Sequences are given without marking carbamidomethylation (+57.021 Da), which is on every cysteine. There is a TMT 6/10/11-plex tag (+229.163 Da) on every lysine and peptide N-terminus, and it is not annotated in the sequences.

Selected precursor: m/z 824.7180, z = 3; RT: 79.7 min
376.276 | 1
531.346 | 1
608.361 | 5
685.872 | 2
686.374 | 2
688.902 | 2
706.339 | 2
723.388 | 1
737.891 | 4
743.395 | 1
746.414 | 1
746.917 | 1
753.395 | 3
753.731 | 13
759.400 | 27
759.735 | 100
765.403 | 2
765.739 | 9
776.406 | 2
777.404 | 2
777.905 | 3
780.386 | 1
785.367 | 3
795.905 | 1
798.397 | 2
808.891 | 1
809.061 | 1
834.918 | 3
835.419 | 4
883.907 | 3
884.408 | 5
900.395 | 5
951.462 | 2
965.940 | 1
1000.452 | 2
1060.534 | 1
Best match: YYNDDLKNS[Phospho]DYS[Phospho]K [high]
PTMs: phosphorylation on S9 and phosphorylation on S12 | Elemental formula: C95[13C]12H163N20[15N]3O39P2 | Calculated mass: 2471.1267 Da | Matched intensity: 20% | Bond coverage: 5 of 12 | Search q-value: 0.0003 | Protein match: Putative E3 ubiquitin-protein ligase protein PFF1365c (PFF1365c, C6KTB7) | Location: 2920-2932 | Taxon: Plasmodium falciparum | Stretches of unproven order: Y1-D4, L6-K7, N8-D10, Y11-S12
Matched peaks:
* 884.41 = b10 2+ isotope
* 900.40 = b5
* 608.36 = y3-H3PO4
* 835.42 = b10-H3PO4 2+ isotope
* 737.89 = y8-H3PO4 2+
* 883.91 = b10 2+
* 777.91 = b9-H3PO4 2+ isotope
* 834.92 = b10-H3PO4 2+
* 785.37 = b4
* 777.40 = b9-H3PO4 2+
* 706.34 = y3
* 686.37 = b7 2+ isotope
* 685.87 = b7 2+
* 723.39 = y4-H3PO4
* 376.28 = y1

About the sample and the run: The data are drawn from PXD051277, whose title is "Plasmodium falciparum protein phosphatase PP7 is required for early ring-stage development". This sample is of Plasmodium falciparum 3D7 origin. Experimental condition: strain: 3D7 DiCre PP7-HA:loxP; material: schizonts (saponin-lysed parasite pellet); medium: RPMI 1640 with Albumax II in human erythrocytes; extract: SMOAC phosphopeptide enrichment, basic reversed-phase fractionation; tmt channels: vehicle (DMSO) vs rapamycin-induced PP7 disruption, 5 each; fraction: fraction 4. The protein sample was treated with trypsin for digestion. Recorded with CID fragmentation (instrument: Orbitrap Eclipse).